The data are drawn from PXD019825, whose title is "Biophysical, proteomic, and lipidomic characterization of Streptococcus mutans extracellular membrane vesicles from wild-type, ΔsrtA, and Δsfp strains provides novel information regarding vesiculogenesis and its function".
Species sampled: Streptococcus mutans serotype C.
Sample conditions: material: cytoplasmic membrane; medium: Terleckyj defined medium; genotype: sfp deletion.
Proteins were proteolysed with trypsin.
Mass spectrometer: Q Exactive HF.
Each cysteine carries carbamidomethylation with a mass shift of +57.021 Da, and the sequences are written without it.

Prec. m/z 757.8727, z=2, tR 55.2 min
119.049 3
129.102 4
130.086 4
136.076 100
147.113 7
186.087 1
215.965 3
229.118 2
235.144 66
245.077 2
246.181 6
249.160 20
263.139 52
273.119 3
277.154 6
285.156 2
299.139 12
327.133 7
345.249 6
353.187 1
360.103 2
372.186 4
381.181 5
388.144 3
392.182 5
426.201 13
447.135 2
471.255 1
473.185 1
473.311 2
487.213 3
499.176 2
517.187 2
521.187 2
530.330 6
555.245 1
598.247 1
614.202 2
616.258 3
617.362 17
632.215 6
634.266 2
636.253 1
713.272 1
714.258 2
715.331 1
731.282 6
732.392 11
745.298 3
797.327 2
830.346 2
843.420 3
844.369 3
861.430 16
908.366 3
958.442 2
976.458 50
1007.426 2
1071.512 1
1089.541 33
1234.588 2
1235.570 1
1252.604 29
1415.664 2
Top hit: VYYLDEDSGQVVK
Confidence: 0.99
Molecular formula: C68H103N15O24 | Intensity explained: 89% | Cleavages seen: 12 of 12 | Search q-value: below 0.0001 | Order taken from the database: none
Assignments: 129.102 is y1-18, 130.086 is y1-17, 136.076 is imm. Y, 147.113 is y1, 186.087 is int. GQ, 229.118 is int. LD, 235.144 is a2, 245.077 is int. DE, 246.181 is y2, 249.160 is int. YL-28, 263.139 is b2, 273.119 is int. SGQ, 277.154 is int. YL, 285.156 is int. GQV, 299.139 is int. YY-28, 327.133 is int. YY, 345.249 is y3, 360.103 is int. DED, 372.186 is int. SGQV, 388.144 is int. DSGQ, 392.182 is int. YLD, 426.201 is b3, 447.135 is int. DEDS, 473.185 is int. LDED, 473.311 is y4, 530.330 is y5, 555.245 is int. YYLD, 617.362 is y6, 732.392 is y7, 843.420 is y8-18, 861.430 is y8, 958.442 is y9-18, 976.458 is y9, 1089.541 is y10, 1234.588 is y11-18, 1235.570 is y11-17, 1252.604 is y11, 1415.664 is y12